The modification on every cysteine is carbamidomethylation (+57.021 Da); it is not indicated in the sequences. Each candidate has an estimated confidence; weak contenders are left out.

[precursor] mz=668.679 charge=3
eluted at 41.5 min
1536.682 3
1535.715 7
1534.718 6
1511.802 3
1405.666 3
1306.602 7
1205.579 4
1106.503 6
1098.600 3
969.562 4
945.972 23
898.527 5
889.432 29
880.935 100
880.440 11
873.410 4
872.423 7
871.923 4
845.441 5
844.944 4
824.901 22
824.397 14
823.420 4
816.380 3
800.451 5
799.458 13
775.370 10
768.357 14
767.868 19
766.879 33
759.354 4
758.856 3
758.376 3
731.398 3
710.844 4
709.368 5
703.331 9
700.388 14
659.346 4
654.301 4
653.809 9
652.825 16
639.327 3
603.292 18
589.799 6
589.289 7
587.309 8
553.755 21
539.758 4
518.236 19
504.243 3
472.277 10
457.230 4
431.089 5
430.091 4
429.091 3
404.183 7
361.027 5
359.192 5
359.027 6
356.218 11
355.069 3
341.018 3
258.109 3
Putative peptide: ILEVGQEVEAVVLDIDPK with a calcium ion in place of two protons (+37.947 Da) (unlocalised) - 90%
From protein: Small ribosomal subunit protein bS1 (rpsA, Q1D5U8)
Precursor neutral mass: 2003.015 Da
Assigned peaks:
b3	356.218
y3	359.192
internal LDID	457.230
y4	472.277
y5	587.309
y6	700.388
y14++	775.370
y7	799.458
y15++	824.901
y16++	889.432
y8	898.527
y17++	945.972
y9	969.562
y10	1098.600
b10	1106.503
b11	1205.579

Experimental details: The analysed material came from Myxococcus xanthus DK 1622. The study asks how the phosphorylated single-domain response regulator EpsW activates exopolysaccharide biosynthesis in Myxococcus xanthus. It compares whole-cell proteomes of an epsW deletion mutant and wild type, and uses MiniTurbo proximity labelling (mTurbo-EpsW versus an sfGFP-mTurbo control) in wild type, difE and difD difG mutant backgrounds to find EpsW interaction partners. The proteins had been digested by trypsin. Measured on Orbitrap Exploris 480 (HCD).